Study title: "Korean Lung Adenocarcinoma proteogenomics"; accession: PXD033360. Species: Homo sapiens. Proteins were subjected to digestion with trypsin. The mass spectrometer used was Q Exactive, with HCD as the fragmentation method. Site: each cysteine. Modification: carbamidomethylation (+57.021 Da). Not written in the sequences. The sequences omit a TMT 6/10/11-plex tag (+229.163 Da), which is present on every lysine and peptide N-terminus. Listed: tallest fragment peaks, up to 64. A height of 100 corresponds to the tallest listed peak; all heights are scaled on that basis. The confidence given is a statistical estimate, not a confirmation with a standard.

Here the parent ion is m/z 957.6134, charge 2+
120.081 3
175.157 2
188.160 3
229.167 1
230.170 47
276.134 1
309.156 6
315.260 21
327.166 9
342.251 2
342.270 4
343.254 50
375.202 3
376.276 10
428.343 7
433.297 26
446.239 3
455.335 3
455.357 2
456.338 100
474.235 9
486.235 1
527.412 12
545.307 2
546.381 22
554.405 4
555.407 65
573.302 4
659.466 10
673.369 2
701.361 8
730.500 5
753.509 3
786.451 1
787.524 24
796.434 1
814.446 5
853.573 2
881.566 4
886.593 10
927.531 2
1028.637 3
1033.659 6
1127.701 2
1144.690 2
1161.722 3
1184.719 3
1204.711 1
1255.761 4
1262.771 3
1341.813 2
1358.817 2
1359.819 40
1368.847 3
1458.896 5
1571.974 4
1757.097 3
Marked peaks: y1 at 376.276 | y2 at 433.297 | y3 at 546.381 | y4 at 659.466 | y5 at 730.500 | y6 at 787.524 | y7 at 886.593 | y8 at 1033.659 | y9 at 1161.722 | y10 at 1262.771 | y11 at 1359.819 | y12 at 1458.896 | y13 at 1571.974 | b1 at 343.254 | b2 at 456.338 | b3 at 555.407 | b5 at 753.509 | b6 at 881.566 | b7 at 1028.637 | b8 at 1127.701 | b9 at 1184.719 | b10 at 1255.761 | b11 at 1368.847 | y9-NH3 at 1144.690 | y11-H2O at 1341.813 | a1 at 315.260 | a2 at 428.343 | a3 at 527.412 | a6 at 853.573 | int QF at 276.134 | int PTQ-H2O at 309.156 | int PTQ at 327.166 | int QFV at 375.202 | int PTQF at 474.235 | int PTQFV at 573.302 | imm(F) at 120.081 | cleaved tag at 230.170
Sequences that fit:
#1 ILVPTQFVGAIIGK	0.60
#2 LLVPTQFVGAIIGK	0.40
These differ only by I and L, which have the same mass.
Observed mass: 1913.212 Da